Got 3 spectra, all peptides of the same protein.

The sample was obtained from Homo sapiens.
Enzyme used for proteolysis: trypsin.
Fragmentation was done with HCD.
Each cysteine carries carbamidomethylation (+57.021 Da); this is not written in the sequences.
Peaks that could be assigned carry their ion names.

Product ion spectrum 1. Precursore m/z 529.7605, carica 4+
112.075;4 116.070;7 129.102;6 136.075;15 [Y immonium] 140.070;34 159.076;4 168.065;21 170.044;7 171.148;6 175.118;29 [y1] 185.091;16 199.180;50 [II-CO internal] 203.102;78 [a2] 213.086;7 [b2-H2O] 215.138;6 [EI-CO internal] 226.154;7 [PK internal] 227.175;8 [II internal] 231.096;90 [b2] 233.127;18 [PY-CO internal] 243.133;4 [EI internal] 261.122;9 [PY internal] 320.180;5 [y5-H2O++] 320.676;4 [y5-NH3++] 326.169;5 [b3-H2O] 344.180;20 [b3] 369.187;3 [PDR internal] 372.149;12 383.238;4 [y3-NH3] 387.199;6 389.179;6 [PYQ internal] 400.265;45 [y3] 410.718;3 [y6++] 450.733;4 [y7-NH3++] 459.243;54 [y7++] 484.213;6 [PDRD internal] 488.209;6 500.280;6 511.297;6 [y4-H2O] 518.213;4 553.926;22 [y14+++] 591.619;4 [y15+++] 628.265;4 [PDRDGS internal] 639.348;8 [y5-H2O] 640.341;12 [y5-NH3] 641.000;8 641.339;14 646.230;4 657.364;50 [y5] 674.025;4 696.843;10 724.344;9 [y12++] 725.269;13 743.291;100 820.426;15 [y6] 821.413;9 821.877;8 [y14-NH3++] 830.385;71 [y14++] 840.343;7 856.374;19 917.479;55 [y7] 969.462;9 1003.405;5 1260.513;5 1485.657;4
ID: TEIIPDRDGSDPYQEPKR
Match confidence: high
Other candidates: none in contention

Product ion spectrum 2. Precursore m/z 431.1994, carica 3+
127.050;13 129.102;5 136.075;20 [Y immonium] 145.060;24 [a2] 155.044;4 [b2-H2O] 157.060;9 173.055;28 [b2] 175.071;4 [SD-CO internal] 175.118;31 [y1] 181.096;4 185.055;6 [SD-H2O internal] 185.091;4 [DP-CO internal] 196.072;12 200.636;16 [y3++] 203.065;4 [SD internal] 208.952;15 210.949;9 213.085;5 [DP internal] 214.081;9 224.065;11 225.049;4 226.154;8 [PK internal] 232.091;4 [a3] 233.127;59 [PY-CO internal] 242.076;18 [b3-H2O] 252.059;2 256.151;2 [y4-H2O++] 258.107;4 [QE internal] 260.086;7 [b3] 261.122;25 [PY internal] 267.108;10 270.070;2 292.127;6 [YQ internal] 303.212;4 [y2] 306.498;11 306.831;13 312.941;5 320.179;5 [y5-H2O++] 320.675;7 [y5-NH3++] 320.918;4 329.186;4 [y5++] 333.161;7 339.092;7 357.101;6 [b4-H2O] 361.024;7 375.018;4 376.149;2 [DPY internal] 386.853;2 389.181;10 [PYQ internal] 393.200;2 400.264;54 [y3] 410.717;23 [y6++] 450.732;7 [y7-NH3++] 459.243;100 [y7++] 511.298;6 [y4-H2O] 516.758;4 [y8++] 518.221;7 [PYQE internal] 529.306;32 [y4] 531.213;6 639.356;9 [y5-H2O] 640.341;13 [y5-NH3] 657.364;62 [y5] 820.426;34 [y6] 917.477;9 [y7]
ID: DGSDPYQEPKR
Match confidence: high
Other candidates: none in contention

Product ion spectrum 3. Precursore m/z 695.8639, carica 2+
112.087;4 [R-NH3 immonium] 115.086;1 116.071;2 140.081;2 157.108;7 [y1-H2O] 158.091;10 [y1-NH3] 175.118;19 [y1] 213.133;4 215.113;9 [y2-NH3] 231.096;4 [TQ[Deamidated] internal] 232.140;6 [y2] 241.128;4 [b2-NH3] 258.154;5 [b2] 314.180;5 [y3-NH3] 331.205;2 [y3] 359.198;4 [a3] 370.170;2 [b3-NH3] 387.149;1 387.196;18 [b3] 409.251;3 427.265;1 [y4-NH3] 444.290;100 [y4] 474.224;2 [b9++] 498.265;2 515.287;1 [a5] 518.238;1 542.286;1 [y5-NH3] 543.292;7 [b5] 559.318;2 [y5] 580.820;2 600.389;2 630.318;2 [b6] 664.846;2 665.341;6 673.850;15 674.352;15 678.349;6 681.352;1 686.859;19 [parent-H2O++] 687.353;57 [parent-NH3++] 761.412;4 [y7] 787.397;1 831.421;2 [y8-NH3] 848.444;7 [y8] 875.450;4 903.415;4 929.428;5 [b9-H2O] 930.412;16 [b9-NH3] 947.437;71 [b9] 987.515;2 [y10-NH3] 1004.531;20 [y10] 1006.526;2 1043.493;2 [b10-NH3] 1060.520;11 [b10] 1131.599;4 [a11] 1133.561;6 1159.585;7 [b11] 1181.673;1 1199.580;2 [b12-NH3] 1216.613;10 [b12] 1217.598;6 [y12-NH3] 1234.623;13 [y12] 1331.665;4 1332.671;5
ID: RTQ[Deamidated]GVSTTDLVGR
Match confidence: high
Other candidates: none in contention

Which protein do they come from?
Ethanolamine-phosphate cytidylyltransferase (PCYT2, Q99447).

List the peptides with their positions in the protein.
RTQGVSTTDLVGR (140-152), TEIIPDRDGSDPYQEPKR (310-327), DGSDPYQEPKR (317-327).

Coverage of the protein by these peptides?
31 of its 389 residues (8%).